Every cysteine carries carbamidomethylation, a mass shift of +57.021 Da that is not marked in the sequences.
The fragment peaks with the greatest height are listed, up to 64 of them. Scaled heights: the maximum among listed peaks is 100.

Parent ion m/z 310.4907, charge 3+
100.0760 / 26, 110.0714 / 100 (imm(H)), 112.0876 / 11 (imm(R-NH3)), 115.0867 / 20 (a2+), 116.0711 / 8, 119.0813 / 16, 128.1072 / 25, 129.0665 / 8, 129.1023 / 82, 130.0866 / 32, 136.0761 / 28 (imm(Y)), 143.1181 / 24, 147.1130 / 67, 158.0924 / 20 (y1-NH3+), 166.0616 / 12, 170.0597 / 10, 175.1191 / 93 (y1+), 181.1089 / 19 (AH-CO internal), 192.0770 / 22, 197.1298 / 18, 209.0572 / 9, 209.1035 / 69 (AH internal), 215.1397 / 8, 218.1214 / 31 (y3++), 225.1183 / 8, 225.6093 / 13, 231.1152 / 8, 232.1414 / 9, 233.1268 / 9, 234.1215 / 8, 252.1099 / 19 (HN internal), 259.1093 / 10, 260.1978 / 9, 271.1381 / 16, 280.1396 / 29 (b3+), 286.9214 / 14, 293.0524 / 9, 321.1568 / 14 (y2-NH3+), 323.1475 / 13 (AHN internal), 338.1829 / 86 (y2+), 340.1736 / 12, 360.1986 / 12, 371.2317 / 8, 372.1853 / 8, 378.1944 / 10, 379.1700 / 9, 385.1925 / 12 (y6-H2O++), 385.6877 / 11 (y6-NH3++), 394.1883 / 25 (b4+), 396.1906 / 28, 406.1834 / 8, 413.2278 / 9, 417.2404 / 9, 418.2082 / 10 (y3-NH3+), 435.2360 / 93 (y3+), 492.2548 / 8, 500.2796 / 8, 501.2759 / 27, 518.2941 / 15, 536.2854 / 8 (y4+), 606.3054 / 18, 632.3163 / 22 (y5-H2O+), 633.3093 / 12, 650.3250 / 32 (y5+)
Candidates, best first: {"AAHNTPYR": 0.98}
Modified residues: none
Formula: C40H60N14O12
Mass error: -1.3 ppm
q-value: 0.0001
Neutral mass: 928.450 Da

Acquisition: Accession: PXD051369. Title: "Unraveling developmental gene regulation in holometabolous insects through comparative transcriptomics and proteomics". Taxon: Bombyx mori. Conditions of this sample: material: whole animal; time: egg, freshly laid (white); stage: egg. Protease for the digest: trypsin. Acquisition: HCD on Orbitrap Exploris 480.